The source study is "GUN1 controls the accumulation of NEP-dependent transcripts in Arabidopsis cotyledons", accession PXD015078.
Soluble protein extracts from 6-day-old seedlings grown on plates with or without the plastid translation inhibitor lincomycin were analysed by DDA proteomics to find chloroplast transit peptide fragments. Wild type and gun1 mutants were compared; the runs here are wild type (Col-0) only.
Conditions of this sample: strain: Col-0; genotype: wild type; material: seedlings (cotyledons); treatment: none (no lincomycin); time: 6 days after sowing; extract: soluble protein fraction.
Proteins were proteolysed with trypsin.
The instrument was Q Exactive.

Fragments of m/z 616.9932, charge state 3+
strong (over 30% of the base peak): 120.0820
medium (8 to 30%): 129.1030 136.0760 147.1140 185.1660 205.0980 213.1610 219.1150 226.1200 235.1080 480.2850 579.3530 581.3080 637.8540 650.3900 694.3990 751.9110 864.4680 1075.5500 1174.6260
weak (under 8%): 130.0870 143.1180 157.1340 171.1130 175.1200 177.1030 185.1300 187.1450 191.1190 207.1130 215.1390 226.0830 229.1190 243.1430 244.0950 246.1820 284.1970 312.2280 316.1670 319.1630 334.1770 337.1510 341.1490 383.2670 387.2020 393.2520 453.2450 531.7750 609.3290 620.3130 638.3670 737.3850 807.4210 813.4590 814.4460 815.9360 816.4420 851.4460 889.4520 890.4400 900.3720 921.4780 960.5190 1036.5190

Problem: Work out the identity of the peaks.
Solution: y1 +K (147.1140), y2 +V (246.1820), y3 +F (393.2520), y4 +S (480.2850), y5 +V (579.3530), y6 +A (650.3900), y7 +Y (813.4590), y8 +F (960.5190), y9 +D (1075.5500), y10 +V (1174.6260), y15++ (851.4460), b2 +FG (205.0980), b8 (889.4520), b9 +F (1036.5190), y1-H2O (129.1030), y1-NH3 (130.0870), a2 (177.1030), int(AV-CO) (143.1180), int(AV) (171.1130), int(YA-CO) (207.1130), int(EN-H2O) (226.0830), int(VE) (229.1190), int(YA) (235.1080), int(EN) (244.0950), int(YAV) (334.1770), imm(F) (120.0820), imm(Y) (136.0760)

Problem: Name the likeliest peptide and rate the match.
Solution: FGVENKVDFYAVSFVK
Confidence in the match: firm

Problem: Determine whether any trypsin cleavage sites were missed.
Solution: Cleavage did not occur after K6; the total is 1.